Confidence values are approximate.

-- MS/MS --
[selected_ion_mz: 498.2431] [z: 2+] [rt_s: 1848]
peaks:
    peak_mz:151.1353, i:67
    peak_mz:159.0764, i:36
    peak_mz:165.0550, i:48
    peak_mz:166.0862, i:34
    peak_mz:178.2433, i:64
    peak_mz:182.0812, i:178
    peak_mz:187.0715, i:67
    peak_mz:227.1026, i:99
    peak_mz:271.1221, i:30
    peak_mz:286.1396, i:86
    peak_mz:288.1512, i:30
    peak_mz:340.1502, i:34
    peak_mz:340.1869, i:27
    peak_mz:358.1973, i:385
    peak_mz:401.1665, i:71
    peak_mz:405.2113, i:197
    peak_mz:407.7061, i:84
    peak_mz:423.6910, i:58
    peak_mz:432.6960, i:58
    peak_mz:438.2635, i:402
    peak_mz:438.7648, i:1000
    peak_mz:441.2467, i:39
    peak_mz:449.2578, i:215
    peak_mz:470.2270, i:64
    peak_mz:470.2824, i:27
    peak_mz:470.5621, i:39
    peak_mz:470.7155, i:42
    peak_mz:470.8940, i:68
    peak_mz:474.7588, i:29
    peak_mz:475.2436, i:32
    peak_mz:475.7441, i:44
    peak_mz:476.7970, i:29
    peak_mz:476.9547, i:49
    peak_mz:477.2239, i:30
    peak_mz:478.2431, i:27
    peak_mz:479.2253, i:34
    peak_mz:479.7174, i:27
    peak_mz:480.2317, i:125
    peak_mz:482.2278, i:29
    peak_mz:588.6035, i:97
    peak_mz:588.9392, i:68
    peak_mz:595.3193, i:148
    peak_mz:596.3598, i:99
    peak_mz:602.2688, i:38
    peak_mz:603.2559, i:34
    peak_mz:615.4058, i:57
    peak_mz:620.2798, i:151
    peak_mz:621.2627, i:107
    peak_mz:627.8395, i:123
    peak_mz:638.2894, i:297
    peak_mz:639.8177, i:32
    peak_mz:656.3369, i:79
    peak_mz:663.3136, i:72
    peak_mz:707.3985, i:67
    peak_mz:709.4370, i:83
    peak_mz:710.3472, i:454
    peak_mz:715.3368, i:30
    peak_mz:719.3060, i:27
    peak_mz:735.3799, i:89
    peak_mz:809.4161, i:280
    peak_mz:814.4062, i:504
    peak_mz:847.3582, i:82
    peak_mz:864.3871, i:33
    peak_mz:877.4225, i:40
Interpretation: GEVDVRSAY (very high, 99%)
Formula: C42H66N12O16
Intensity explained: 33%
Backbone bonds with an ion: 5 of 8
Protein match: Protein farnesyltransferase subunit beta (FNTB, P49356)
Species: Homo sapiens
Matched peaks:
182.0812	y1
340.1502	y3
595.3193	y5
710.3472	y6
809.4161	y7
405.2113	y7(2+)
187.0715	b2
286.1396	b3
401.1665	b4
656.3369	b6
814.4062	b8
407.7061	b8(2+)
478.2431	y4-H2O
479.2253	y4-NH3
482.2278	b5-H2O
159.0764	a2

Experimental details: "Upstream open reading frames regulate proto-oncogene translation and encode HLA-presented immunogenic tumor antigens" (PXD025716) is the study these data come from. Sample: Homo sapiens. Conditions of this sample: material: CD34-enriched hematopoietic progenitor cells from mobilized blood; clinical group: benign (no hematological malignancy); extract: HLA class I peptides (W6/32 immunoaffinity); method: nano-LC-MS/MS, Orbitrap Fusion Lumos, CID, positive. Digestion: none; peptides measured without protease treatment. Fragmentation technique: CID.